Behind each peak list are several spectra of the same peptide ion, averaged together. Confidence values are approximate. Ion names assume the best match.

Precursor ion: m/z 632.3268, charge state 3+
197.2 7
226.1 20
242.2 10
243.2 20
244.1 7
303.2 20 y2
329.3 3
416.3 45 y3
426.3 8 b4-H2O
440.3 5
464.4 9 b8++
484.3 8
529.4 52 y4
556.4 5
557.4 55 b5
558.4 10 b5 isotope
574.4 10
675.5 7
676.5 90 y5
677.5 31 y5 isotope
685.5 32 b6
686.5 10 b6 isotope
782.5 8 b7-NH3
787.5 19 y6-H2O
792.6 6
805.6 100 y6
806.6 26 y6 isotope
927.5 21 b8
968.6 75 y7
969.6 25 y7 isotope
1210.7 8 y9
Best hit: KEDAIQNQYEFLIQR
Est. probability: 99%
Modifications: none | Formula: C84H131N23O27 | Monoisotopic mass: 1893.9585 Da | Intensity explained: 86% | Bonds covered: 8 of 14 | Order not fixed by the main ion series: K1-I5, N7-Q8, Q14-R15

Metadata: Sample species: Zea mays. Fragmentation was carried out by HCD. Fragment masses are of low resolution, good to about 0.5 m/z.